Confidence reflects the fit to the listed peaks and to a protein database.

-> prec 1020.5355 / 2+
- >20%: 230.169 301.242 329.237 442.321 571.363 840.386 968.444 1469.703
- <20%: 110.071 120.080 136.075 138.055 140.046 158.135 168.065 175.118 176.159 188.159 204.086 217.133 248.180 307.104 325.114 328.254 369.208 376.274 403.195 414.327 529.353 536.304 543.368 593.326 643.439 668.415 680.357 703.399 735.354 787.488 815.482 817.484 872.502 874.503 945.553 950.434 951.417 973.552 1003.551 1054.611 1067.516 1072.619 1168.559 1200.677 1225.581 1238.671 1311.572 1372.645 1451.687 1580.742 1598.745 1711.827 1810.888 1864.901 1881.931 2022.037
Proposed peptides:
1. (tmt)-VLEPFGTVQC(cam)SGC(cam)K(tmt): 0.99
Modified residues: a TMT 6/10/11-plex tag on the N-terminus, carbamidomethylation on C10, carbamidomethylation on C13 and a TMT 6/10/11-plex tag on K14
Elemental formula: C83[13C]8H148N20[15N]2O26S2
Calculated monoisotopic mass: 2039.0586 Da
Mass error: -1.0 ppm
Cleavages seen: 13 of 13
Protein: Uncharacterized protein (NEMVEDRAFT_v1g215413, A7SPH4)
Residues: 271-284
Precursor neutral mass: 2039.056 Da
Stretches of unproven order: none
Fragment matches:
376.274	y1
536.304	y2
593.326	y3
680.357	y4
840.386	y5
968.444	y6
1067.516	y7
1168.559	y8
1225.581	y9
1372.645	y10
1469.703	y11
735.354	y11^2
1598.745	y12
1711.827	y13
329.237	b1
442.321	b2
571.363	b3
668.415	b4
815.482	b5
872.502	b6
973.552	b7
1072.619	b8
1200.677	b9
950.434	y6-H2O
951.417	y6-NH3
1451.687	y11-H2O
1580.742	y12-H2O
1054.611	b8-H2O
301.242	a1
414.327	a2
543.368	a3
787.488	a5
945.553	a7
403.195	PFGT internal
120.080	immonium F
230.169	intact tag

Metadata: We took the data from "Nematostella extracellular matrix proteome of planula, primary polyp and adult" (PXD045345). Origin (species): Nematostella vectensis. Sample conditions: material: decellularized mesoglea (extracellular matrix). Cleavage enzyme: trypsin. The instrument used was Q Exactive.